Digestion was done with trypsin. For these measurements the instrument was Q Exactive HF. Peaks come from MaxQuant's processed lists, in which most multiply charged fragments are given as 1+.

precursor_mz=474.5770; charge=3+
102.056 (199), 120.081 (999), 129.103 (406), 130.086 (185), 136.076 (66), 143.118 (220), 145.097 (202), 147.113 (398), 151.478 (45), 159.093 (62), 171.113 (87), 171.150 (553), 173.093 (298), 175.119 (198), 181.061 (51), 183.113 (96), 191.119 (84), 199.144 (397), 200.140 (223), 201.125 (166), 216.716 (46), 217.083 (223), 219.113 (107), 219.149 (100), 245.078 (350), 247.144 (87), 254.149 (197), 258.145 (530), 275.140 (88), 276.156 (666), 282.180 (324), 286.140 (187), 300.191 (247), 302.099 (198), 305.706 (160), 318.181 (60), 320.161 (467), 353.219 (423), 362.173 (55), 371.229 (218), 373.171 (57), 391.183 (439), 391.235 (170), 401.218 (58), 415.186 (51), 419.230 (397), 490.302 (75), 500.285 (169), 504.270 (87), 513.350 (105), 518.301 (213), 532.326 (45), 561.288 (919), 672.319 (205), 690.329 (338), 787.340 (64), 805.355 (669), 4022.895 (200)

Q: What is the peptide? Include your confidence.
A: VVTAFVDEGLDEK
Confidence: near certain, 99%

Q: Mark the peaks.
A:
imm E: 102.056
imm F: 120.081
y1-H2O+: 129.103
y1-NH3+: 130.086
internal-GL-CO: 143.118
internal-TA-CO: 145.097
y1+: 147.113
internal-GL: 171.113
a2+: 171.150
internal-TA: 173.093
internal-VT-H2O: 183.113
internal-AF-CO: 191.119
b2+: 199.144
internal-VT: 201.125
internal-DE-CO: 217.083
internal-AF: 219.113
internal-FV-CO: 219.149
internal-DE: 245.078
internal-FV: 247.144
y2-H2O+: 258.145
y2+: 276.156
b3-H2O+: 282.180
internal-GLD: 286.140
b3+: 300.191
internal-DEG: 302.099
internal-AFV: 318.181
internal-TAF: 320.161
b4-H2O+: 353.219
internal-FVD: 362.173
b4+: 371.229
y3-H2O+: 373.171
y3+: 391.183
internal-DEGL: 415.186
internal-VTAF: 419.230
a5+: 490.302
b5-H2O+: 500.285
y4+: 504.270
b5+: 518.301
y5+: 561.288
y6-H2O+: 672.319
y6+: 690.329
y7-H2O+: 787.340
y7+: 805.355

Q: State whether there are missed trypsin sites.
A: The peptide contains none.

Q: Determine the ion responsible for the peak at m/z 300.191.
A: What appears at m/z 300.191 is b3+, namely the first 3 residues (VVT), charge 1+.

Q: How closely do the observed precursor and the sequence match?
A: Calc. m/z 474.5768, error +0.4 ppm.

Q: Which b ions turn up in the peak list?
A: b2, b3, b4 and b5.